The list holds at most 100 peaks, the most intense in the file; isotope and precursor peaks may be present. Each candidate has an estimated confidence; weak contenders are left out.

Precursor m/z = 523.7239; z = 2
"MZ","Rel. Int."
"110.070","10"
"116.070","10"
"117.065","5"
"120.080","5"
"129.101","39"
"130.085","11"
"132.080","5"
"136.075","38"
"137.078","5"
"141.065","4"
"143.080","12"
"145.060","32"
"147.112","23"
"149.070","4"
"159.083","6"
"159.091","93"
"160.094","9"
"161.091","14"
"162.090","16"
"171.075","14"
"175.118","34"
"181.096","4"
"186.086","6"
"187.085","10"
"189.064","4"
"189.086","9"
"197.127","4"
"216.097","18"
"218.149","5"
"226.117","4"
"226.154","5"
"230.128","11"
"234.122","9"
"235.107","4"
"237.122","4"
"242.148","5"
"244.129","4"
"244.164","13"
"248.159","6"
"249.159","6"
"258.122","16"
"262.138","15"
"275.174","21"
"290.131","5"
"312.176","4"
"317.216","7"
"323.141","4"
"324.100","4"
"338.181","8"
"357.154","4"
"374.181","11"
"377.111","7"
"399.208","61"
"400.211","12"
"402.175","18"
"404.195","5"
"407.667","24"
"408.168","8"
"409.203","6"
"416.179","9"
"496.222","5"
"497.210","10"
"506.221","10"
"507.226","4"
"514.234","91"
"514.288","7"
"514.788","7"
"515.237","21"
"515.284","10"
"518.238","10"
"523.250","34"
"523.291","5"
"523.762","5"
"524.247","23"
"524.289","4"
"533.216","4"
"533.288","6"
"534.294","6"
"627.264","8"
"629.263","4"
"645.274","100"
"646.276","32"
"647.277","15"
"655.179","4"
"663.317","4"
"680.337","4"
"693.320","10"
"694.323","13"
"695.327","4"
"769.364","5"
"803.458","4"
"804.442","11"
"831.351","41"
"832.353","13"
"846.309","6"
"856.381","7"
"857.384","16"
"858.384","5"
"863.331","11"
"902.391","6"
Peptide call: SGAWMN[Deamidated]SHR, probability 99%
Chemical formula: C43H63N15O14S; Share of listed intensity explained: 54%; Bond coverage: 7 of 8; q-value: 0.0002; Protein's organism: Flavobacterium johnsoniae; Residues the ladder does not order: S1-G2
Peak identities: y1 at 175.118 | y2 at 312.176 | y3 at 399.208 | y4 at 514.234 | y5 at 645.274 | y5^2 at 323.141 | y6 at 831.351 | y6^2 at 416.179 | y7 at 902.391 | b2 at 145.060 | b3 at 216.097 | b4 at 402.175 | b5 at 533.216 | y4-H2O at 496.222 | y4-NH3 at 497.210 | y5-H2O at 627.264 | y6-NH3^2 at 407.667 | a2 at 117.065 | a4 at 374.181 | int. AW-CO at 230.128 | int. AW at 258.122 | Imm-H at 110.070 | Imm-W at 159.091 | Imm-W iso1 at 160.094 | y3 iso1 at 400.211 | y6-NH3^2 iso1 at 408.168 | y4 iso1 at 515.237 | y5 iso1 at 646.276 | y5 iso2 at 647.277 | y6 iso1 at 832.353

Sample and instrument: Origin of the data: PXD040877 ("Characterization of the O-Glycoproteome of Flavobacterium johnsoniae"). The analysed material came from Flavobacterium johnsoniae UW101. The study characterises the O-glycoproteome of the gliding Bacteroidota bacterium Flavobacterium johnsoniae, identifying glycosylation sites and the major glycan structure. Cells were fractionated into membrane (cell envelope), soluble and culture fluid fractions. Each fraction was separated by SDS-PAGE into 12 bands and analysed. The sample: strain: UW101; material: soluble fraction; extract: SDS-PAGE gel bands, trypsin digest. The digest was prepared with trypsin. Mass spectrometer used: Orbitrap Fusion Lumos.